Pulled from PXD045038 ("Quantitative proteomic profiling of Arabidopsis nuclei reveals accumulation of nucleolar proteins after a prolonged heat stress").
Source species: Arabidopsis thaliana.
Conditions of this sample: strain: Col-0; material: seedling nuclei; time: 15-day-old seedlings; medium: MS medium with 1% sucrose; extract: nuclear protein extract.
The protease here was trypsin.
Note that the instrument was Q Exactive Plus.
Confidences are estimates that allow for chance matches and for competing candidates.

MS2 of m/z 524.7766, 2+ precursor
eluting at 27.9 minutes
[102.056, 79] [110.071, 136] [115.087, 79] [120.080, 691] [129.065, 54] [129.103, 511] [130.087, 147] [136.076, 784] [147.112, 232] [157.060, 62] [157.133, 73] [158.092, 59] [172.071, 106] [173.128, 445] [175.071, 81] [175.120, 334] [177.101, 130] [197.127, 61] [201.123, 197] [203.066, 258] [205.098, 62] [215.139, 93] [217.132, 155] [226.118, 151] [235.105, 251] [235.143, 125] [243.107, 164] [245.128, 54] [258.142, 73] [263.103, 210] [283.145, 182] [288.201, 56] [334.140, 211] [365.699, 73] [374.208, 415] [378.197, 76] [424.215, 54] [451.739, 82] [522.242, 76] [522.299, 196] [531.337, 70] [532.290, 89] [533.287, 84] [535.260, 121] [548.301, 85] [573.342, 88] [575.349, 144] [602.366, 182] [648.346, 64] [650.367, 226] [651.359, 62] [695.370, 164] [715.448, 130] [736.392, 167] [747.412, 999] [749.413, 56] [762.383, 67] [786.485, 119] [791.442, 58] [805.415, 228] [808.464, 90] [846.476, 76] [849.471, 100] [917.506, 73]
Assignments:
* 120.080 = immonium F
* 158.092 = y1-NH3
* 175.071 = a2
* 175.120 = y1
* 203.066 = b2
* 288.201 = y2
* 365.699 = y6-NH3(2+)
* 374.208 = y6(2+)
* 522.299 = y4
* 650.367 = y5
* 747.412 = y6
* 846.476 = y7
Putative peptide: SDVPQSFLR, 99%
Calculated mass: 1047.5349 Da
Bond coverage: 6 of 8
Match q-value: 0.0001
Stretches of unproven order: S1-D2, S6-F7